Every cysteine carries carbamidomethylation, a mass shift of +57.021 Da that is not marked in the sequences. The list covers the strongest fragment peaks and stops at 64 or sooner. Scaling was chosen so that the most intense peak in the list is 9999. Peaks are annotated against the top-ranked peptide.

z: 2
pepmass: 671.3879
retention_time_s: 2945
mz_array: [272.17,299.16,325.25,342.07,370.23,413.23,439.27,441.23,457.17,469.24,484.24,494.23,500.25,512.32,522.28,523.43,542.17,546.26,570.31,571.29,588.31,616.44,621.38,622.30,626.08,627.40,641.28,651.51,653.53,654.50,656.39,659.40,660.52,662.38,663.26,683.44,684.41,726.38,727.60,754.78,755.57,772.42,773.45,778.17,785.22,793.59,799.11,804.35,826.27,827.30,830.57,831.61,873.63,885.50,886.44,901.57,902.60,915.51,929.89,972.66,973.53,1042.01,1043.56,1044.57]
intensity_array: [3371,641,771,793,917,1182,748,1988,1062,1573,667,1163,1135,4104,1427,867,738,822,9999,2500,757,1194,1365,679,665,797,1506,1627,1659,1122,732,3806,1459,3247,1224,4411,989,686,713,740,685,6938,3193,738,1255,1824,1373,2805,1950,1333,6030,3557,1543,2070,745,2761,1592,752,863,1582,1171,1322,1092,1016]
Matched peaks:
* 570.31 = y5+
* 683.44 = y6+
* 830.57 = y7+
* 901.57 = y8+
* 972.66 = y9+
* 1043.56 = y10+
* 299.16 = b4+
* 370.23 = b5+
* 441.23 = b6+
* 512.32 = b7+
* 659.40 = b8+
* 772.42 = b9+
* 494.23 = b7-H2O+
* 641.28 = b8-H2O+
* 413.23 = a6+
* 484.24 = a7+
* 662.38 = prec-H2O++
* 571.29 = y5+ M+1
* 660.52 = b8+ M+1
* 684.41 = y6+ M+1
* 773.45 = b9+ M+1
* 831.61 = y7+ M+1
* 902.60 = y8+ M+1
* 973.53 = y9+ M+1
Interpretation: AVGAAAAFIPVAQR
P(correct): 90%
Mods: none; Error: +3.6 ppm; Share of listed intensity explained: 58%; Backbone bonds with an ion: 6 of 13; Order not fixed by the main ion series: A1-A4, P10-R14

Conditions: Taxonomy: Cutibacterium granulosum DSM 20700. The proteins had been digested by trypsin. Measured on Orbitrap Fusion Lumos (CID). Expect fragment mass errors of up to 0.5 m/z.